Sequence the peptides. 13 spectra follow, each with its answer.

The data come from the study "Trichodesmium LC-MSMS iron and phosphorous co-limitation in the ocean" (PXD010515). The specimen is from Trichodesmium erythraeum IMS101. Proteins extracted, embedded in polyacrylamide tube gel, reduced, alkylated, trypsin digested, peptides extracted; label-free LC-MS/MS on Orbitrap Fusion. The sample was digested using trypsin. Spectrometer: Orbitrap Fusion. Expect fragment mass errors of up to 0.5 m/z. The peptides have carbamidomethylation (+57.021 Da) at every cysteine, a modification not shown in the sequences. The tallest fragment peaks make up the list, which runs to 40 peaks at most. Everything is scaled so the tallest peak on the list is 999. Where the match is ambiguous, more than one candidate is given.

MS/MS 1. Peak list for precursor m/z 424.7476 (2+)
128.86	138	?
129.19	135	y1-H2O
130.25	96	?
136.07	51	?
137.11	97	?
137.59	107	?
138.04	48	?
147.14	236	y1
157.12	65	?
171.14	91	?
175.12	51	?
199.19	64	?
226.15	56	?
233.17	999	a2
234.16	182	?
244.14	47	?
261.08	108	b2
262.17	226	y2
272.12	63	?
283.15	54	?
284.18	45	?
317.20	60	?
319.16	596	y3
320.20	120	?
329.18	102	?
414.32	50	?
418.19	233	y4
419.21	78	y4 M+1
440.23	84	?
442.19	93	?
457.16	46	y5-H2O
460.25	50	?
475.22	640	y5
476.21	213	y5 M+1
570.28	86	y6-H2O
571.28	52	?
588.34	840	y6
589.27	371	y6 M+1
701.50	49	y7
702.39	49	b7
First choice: FIIGVGDK (confidence 99%)
Elemental formula: C40H65N9O11
Monoisotopic mass: 847.4804 Da
Precursor mass error: +0.3 ppm
Protein: Phage Tail Collar (Tery_1091, Q116W7)
Taxon: Trichodesmium erythraeum

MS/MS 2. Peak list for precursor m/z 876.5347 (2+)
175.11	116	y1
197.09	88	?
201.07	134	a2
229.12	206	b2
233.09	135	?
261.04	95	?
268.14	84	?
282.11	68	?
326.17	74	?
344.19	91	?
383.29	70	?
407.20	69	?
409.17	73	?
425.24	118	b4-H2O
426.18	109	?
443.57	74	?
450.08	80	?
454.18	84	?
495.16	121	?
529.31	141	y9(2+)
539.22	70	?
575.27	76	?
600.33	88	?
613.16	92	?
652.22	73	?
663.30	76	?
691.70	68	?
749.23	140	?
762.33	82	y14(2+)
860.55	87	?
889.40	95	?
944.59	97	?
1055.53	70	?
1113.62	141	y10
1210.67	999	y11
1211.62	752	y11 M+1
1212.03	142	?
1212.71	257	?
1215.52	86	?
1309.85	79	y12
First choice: VELTVPGLVQTIILTR (confidence 90%)
Elemental formula: C80H142N20O23
Monoisotopic mass: 1751.0557 Da
Precursor mass error: -0.5 ppm
Protein: Precorrin-4 C11-methyltransferase (Tery_1552, Q115J2)
Taxon: Trichodesmium erythraeum

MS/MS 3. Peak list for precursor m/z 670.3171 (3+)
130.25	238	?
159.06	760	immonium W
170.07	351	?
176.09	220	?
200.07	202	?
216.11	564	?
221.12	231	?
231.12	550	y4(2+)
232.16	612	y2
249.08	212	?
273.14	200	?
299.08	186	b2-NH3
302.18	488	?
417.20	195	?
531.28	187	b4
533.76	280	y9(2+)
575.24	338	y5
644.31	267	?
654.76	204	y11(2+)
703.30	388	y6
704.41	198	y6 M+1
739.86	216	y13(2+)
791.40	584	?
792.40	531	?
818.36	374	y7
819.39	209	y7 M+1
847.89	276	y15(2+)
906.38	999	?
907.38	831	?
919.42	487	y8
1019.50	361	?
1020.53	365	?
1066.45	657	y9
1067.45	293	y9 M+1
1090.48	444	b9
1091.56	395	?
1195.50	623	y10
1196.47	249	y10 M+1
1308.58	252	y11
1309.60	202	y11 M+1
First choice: WENTGLLEFTDKNNDGR (confidence 99%)
Elemental formula: C86H129N25O31
Monoisotopic mass: 2007.9286 Da
Precursor mass error: +0.4 ppm
Protein: SSS sodium solute transporter superfamily (Tery_3406, Q10Z17)
Taxon: Trichodesmium erythraeum

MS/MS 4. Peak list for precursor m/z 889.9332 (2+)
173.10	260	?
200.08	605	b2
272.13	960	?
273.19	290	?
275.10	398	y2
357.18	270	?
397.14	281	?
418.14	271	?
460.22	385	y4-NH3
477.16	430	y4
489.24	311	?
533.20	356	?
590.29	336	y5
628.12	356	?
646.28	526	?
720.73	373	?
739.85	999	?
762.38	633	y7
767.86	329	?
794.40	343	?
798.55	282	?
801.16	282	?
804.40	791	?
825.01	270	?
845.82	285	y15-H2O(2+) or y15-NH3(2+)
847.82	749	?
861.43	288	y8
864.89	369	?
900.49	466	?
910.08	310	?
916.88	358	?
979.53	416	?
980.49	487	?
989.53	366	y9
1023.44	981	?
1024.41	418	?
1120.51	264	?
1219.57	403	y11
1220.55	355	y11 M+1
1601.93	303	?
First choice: AQSCLTEQVTALSDQK (confidence 99%)
Elemental formula: C72H123N21O29S
Monoisotopic mass: 1777.8516 Da
Precursor mass error: +0.1 ppm
Protein: OpcA protein (Tery_4316, Q10WR3)
Taxon: Trichodesmium erythraeum

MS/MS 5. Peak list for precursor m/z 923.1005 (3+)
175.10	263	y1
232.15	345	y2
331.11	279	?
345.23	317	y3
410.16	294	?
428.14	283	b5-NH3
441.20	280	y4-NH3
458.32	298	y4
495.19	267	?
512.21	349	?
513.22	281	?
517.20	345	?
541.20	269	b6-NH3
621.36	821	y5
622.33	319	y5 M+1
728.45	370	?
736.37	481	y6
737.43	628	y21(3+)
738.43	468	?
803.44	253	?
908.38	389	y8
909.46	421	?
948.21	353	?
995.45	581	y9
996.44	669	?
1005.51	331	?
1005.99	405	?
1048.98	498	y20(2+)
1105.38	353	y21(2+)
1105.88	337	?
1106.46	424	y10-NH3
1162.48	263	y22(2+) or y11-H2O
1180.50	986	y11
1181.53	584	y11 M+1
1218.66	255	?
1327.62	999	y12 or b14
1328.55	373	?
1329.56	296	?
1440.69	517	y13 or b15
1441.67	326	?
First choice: GGNDTLNSGPGNDKIFGQSGDDYLIGR (confidence 99%)
Elemental formula: C116H179N35O44
Monoisotopic mass: 2766.2845 Da
Precursor mass error: -1.7 ppm
Protein: Lipase (Tery_3878, Q10XV8)
Taxon: Trichodesmium erythraeum

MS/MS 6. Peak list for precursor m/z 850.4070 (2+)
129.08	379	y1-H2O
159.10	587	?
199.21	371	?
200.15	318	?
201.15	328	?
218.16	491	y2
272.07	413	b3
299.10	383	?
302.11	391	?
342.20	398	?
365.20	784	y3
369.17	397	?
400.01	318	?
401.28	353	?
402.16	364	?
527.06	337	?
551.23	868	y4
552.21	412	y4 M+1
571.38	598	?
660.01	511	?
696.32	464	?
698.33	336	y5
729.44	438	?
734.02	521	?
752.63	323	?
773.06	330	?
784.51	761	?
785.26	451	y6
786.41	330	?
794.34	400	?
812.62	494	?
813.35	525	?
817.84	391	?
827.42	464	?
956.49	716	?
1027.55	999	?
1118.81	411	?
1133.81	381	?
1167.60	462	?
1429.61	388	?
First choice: SALSANNEQSFWFAK (confidence 99%)
Elemental formula: C77H110N20O24
Monoisotopic mass: 1698.8002 Da
Precursor mass error: -0.4 ppm
Protein: Methyltransferase type 11 (Tery_3190, Q10ZL0)
Taxon: Trichodesmium erythraeum

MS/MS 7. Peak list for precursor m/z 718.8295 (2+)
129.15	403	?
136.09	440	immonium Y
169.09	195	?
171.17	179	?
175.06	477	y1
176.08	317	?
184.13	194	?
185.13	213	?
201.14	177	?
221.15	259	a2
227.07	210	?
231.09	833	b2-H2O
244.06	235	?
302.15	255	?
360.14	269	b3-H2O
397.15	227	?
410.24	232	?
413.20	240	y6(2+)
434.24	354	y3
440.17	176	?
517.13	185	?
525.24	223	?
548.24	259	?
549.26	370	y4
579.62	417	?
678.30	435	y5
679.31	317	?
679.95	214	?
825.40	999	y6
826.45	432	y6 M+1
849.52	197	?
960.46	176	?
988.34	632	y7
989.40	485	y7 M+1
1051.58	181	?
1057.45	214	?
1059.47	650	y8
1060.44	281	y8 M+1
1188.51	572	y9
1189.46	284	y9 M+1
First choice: FTEAYFEDMKR (confidence 99%)
Elemental formula: C65H93N15O20S
Monoisotopic mass: 1435.6442 Da
Precursor mass error: +0.2 ppm
Protein: Cysteine--tRNA ligase (cysS, Q10XJ9)
Taxon: Trichodesmium erythraeum

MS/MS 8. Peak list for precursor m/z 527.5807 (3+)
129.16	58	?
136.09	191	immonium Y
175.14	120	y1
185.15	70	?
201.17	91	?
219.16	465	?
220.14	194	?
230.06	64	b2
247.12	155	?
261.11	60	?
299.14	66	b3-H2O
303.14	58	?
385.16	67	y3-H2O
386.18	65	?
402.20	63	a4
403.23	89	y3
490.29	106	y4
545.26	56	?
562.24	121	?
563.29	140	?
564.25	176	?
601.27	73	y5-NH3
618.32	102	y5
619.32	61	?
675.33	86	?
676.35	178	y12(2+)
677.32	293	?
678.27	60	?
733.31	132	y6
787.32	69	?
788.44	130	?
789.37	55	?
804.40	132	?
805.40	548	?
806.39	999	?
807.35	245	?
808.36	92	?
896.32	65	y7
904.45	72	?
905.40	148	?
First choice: DNSIIAAYDQSNNR (confidence 99%)
Elemental formula: C64H101N21O26
Monoisotopic mass: 1579.7227 Da
Precursor mass error: -1.5 ppm
Protein: LamG-like jellyroll fold domain-containing protein (Tery_2255, Q112U0)
Taxon: Trichodesmium erythraeum

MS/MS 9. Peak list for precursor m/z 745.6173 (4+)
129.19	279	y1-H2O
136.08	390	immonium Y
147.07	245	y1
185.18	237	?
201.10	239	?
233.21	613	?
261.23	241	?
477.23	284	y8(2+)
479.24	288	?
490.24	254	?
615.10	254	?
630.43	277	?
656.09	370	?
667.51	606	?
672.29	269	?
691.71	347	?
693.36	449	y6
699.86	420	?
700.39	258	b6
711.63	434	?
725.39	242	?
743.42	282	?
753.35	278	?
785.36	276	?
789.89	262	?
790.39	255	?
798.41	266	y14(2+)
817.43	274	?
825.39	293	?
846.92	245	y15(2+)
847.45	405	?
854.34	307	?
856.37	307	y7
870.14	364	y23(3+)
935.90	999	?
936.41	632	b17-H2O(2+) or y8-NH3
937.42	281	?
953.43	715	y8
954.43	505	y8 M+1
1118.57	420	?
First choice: FSHTNLSQKPM(+15.99)PFSTGIHPYFAVNDK (confidence 90%)
Elemental formula: C136H199N35O39S
Monoisotopic mass: 2978.4385 Da
Precursor mass error: +0.5 ppm
Protein: Aldose 1-epimerase (Tery_3963, Q10XN6)
Taxon: Trichodesmium erythraeum

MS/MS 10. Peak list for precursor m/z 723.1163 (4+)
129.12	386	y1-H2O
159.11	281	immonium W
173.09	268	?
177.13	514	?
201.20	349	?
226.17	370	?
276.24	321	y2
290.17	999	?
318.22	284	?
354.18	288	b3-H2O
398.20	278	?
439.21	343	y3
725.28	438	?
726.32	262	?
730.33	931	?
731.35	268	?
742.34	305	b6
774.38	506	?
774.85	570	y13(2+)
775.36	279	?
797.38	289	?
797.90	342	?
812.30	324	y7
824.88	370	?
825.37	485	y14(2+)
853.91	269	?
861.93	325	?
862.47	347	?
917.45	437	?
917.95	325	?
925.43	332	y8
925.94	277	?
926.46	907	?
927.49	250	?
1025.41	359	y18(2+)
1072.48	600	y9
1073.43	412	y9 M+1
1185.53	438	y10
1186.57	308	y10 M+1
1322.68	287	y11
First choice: QDKPSWVTAEVTPQHLFLNTSAYEK (confidence 99%)
Elemental formula: C131H197N33O41
Monoisotopic mass: 2888.4345 Da
Precursor mass error: +0.6 ppm
Protein: Dihydroorotase, multifunctional complex type (Tery_2177, Q113B6)
Taxon: Trichodesmium erythraeum

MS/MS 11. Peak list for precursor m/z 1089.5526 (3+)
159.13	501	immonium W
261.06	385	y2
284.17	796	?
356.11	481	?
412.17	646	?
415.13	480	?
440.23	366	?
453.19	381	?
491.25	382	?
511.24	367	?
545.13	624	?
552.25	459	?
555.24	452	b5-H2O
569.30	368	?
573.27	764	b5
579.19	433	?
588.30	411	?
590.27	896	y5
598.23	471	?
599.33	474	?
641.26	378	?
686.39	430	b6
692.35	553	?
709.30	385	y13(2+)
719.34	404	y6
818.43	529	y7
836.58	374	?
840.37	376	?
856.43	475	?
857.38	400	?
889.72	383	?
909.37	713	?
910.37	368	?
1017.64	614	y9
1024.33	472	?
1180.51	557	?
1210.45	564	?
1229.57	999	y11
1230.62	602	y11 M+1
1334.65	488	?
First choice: ISEGWLPEGPVVVGLTSGASTPDQAVEDTINK (confidence 90%)
Elemental formula: C143H228N36O51
Monoisotopic mass: 3265.6354 Da
Precursor mass error: +0.2 ppm
Protein: 4-hydroxy-3-methylbut-2-enyl diphosphate reductase (ispH, Q10WA8)
Taxon: Trichodesmium erythraeum

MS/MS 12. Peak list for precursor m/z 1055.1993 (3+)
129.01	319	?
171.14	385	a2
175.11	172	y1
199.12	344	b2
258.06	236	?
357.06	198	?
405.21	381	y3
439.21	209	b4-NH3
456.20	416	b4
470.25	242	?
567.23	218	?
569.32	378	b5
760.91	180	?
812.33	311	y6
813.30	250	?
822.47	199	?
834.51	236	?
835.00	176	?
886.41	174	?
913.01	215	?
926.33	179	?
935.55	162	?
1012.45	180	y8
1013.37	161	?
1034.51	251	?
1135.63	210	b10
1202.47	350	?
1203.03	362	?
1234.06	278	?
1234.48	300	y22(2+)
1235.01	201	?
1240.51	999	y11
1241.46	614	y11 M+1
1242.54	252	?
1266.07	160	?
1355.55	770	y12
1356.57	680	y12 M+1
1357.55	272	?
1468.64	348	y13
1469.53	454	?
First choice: VVEQLKPLLDKGDM(+15.99)IIDGGNSLYEDTER (confidence 90%)
Elemental formula: C136H223N35O49S
Monoisotopic mass: 3162.5755 Da
Precursor mass error: +0.2 ppm
Protein: 6-phosphogluconate dehydrogenase, decarboxylating (Tery_1834, Q114I4)
Taxon: Trichodesmium erythraeum

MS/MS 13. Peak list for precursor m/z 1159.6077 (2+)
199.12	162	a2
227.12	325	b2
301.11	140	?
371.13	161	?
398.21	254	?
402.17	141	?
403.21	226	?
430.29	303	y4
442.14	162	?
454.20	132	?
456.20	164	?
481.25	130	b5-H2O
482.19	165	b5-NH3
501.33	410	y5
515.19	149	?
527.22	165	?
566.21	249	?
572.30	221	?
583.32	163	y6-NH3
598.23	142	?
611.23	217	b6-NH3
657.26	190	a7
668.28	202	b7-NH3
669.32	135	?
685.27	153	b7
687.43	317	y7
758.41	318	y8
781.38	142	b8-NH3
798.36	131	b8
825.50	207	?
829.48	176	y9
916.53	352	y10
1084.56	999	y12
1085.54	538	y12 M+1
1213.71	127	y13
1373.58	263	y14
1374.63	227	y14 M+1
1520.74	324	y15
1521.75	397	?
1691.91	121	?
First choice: LLASNEGIFCEPASAASVAGLLK (confidence 99%)
Elemental formula: C102H168N26O33S
Monoisotopic mass: 2317.1988 Da
Precursor mass error: +0.9 ppm
Protein: Threonine synthase (Tery_0140, Q11A39)
Taxon: Trichodesmium erythraeum